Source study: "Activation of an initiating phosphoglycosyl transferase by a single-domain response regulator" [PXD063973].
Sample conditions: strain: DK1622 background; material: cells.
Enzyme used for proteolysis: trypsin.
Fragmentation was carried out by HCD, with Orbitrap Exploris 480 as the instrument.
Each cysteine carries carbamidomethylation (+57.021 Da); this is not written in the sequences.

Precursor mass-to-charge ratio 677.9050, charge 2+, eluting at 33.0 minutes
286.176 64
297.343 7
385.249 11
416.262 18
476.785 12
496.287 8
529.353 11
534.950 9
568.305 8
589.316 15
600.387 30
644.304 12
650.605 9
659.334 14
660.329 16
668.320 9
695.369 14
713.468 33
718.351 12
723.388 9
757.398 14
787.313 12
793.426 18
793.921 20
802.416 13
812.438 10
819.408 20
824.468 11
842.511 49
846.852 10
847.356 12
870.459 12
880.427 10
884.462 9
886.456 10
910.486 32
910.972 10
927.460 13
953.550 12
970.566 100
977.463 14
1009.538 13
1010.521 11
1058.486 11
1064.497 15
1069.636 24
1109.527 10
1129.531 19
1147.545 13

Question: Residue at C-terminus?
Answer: Arginine, written R.

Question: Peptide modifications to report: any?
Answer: No, there is none to report.

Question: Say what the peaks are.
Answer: 416.262 = y3 +QLR, 600.387 = y5 +AI, 713.468 = y6 +L, 842.511 = y7 +E, 970.566 = y8 +Q, 1069.636 = y9 +V, 286.176 = b3 +TAL, 385.249 = b4 +V, 953.550 = y8-NH3, 476.785 = y8-H2O²⁺

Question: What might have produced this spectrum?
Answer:
* TALVQELAIQLR - almost certain